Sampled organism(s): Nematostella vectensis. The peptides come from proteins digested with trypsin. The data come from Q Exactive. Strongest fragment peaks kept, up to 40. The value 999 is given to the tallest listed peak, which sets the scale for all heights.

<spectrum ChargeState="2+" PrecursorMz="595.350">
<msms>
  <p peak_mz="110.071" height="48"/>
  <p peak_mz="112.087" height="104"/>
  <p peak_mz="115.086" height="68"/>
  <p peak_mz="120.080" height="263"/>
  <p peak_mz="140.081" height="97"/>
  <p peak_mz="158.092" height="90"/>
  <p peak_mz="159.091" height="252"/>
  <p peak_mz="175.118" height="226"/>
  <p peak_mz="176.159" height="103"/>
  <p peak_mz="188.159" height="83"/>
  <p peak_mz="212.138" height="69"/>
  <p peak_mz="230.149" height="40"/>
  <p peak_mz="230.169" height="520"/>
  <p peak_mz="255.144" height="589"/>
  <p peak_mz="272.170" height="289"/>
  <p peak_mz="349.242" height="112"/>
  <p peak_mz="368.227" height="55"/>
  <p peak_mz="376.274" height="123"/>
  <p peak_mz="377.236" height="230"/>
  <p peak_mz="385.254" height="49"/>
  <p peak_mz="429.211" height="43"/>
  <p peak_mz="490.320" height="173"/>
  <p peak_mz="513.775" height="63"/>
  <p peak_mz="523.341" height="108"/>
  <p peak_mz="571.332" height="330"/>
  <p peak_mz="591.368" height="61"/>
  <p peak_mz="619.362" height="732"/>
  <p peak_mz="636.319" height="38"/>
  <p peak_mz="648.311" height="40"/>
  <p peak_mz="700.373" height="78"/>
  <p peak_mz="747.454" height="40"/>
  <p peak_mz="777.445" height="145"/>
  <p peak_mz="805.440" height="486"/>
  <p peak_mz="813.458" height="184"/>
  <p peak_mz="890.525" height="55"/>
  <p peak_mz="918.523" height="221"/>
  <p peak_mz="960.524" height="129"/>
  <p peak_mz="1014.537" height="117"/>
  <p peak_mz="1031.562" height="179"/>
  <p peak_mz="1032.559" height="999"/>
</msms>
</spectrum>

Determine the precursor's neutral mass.
First m/z − 1.00728, then × 2: 1188.685 Da.

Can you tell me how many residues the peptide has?
7 residues in total.

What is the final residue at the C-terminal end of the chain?
Arginine, written R.

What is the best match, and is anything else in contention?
{"(tmt)-FLEWLPR": 0.99}

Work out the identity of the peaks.
imm. R-NH3: 112.087
imm. F: 120.080
y1-NH3: 158.092
imm. W: 159.091
y1: 175.118
cleaved tag: 230.169
y2-NH3: 255.144
y2: 272.170
a1: 349.242
y3-NH3: 368.227
b1: 377.236
y3: 385.254
internal-LEW: 429.211
b2: 490.320
y4: 571.332
a3: 591.368
b3: 619.362
y5: 700.373
a4: 777.445
b4: 805.440
y6: 813.458
a5: 890.525
b5: 918.523

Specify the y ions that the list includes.
y1, y2, y3, y4, y5 and y6.

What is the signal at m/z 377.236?
The ion b1 gives the peak at m/z 377.236; it corresponds to the first residue (F), charge 1+.